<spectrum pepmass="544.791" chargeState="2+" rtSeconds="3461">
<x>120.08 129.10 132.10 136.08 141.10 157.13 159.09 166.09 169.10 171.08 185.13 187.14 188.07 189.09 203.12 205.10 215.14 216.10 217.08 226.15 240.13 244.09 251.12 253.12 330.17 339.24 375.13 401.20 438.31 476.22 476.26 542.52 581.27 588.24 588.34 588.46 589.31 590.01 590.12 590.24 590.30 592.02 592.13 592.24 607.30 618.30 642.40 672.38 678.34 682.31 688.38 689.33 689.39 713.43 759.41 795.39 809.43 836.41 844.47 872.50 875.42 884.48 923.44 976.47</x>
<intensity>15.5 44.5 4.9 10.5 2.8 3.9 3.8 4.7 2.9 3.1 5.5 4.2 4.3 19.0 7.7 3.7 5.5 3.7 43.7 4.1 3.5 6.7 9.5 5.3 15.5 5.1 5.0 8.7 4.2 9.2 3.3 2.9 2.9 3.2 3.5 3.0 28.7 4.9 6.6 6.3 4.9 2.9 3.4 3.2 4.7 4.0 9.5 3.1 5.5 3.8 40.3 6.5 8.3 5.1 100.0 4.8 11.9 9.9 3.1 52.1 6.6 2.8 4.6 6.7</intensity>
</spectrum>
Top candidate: SEIAVIRDW (99%)
Monoisotopic mass: 1087.5662 Da | Bonds covered: 6 of 8 | Protein match: Ectopic P granules protein 5 homolog (EPG5, Q9HCE0) | Precursor neutral mass: 1087.567 Da
Identified fragments: y1 205.10, y3 476.22, y4 589.31, y5 688.38, y6 759.41, y7 872.50, b2 217.08, b3 330.17, b4 401.20, b8 884.48, a2 189.09, internal IA-CO 157.13, internal IA 185.13, immonium W 159.09

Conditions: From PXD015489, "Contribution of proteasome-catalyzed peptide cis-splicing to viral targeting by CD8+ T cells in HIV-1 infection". The sample material stems from Homo sapiens. There was no protease digestion in this experiment. Data acquired on Orbitrap Fusion Lumos.